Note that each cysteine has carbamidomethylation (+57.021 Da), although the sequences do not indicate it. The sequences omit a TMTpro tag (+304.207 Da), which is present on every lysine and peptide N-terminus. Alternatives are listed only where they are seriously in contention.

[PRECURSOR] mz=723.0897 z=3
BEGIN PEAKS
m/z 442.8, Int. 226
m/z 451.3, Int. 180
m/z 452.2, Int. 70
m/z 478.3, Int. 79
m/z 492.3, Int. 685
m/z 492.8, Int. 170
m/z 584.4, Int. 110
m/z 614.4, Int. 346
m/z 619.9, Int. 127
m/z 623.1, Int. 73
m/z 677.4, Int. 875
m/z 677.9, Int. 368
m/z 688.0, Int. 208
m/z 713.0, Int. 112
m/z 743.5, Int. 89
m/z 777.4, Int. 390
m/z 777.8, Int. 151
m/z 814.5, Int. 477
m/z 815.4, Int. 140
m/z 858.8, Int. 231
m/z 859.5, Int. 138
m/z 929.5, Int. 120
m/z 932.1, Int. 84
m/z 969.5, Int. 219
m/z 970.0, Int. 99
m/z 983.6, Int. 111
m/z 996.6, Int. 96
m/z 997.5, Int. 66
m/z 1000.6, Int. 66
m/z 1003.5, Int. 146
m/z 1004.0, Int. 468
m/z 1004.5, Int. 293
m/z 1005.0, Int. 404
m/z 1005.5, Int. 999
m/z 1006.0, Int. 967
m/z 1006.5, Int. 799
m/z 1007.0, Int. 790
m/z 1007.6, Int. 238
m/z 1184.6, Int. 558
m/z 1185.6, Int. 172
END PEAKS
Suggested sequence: FKVPSADAEYK (0.99)
Modified residues: only the fixed ones
Protein match: Peptidase S8/S53 domain-containing protein (KY5_5080, A0A291QEW0)
Location: 972-982
Protein's organism: Streptomyces formicae
Observed mass: 2166.247 Da
Stretches of unproven order: F1-K2, P4-S5
Assignments: 442.8 b2++; 451.3 y1; 492.3 b3++; 614.4 y2; 619.9 b6++; 677.4 b7++; 713.0 b8++; 743.5 y3; 777.4 b9++; 814.5 y4; 815.4 y4 iso1; 859.5 b10++; 929.5 y5; 983.6 b3; 1000.6 y6; 1184.6 y8; 1185.6 y8 iso1

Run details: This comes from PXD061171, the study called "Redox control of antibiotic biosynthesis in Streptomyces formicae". Organism: Streptomyces formicae. Experimental condition: material: whole-cell biomass; medium: SFM agar; time: 5 days growth. The proteins were cleaved with trypsin. Setup: Orbitrap Eclipse, CID. Fragments were measured at unit resolution, so match them within 0.5 m/z.